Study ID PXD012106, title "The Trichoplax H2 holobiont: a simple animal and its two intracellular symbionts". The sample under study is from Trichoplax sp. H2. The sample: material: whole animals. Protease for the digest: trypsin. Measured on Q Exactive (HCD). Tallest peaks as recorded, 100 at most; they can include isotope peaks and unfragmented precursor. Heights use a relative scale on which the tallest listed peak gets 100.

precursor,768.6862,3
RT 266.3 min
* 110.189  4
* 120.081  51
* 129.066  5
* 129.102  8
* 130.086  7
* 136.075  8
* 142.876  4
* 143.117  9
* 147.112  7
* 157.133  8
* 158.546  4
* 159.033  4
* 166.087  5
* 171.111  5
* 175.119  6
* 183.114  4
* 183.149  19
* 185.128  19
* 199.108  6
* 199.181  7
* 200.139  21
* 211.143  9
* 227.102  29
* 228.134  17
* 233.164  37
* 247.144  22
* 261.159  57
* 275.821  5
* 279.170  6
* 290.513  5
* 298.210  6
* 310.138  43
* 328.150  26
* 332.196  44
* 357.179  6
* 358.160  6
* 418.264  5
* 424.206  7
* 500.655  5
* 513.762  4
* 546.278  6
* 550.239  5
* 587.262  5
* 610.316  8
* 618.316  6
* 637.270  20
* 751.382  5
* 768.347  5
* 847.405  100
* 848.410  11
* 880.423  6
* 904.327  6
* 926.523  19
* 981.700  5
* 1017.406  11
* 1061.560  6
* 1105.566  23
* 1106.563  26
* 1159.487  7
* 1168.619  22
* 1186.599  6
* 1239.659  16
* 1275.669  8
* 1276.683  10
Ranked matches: {"M[+15.9949]TQFYC[+57.0215]GLPETIPLSTC[+57.0215]NR": 0.90}
Modified residues: oxidation on M1, carbamidomethylation on C6 and carbamidomethylation on C17; Chemical formula: C98H154N26O32S3; Calculated monoisotopic mass: 2303.0385 Da; Precursor error: -0.7 ppm; Backbone bonds with an ion: 6 of 18; Source protein: Uncharacterized protein (TRIADDRAFT_37427, B3RT97); Location: 106-124; Measured neutral mass: 2303.037 Da
Interpreted peaks: y1 at 175.119 | y4 at 550.239 | y5 at 637.270 | y7 at 847.405 | y7 2+ at 424.206 | b7 at 904.327 | b8 at 1017.406 | y5-H2O 2+ at 310.138 | int PET at 328.150 | immonium F at 120.081 | immonium Y at 136.075 | y7 13C at 848.410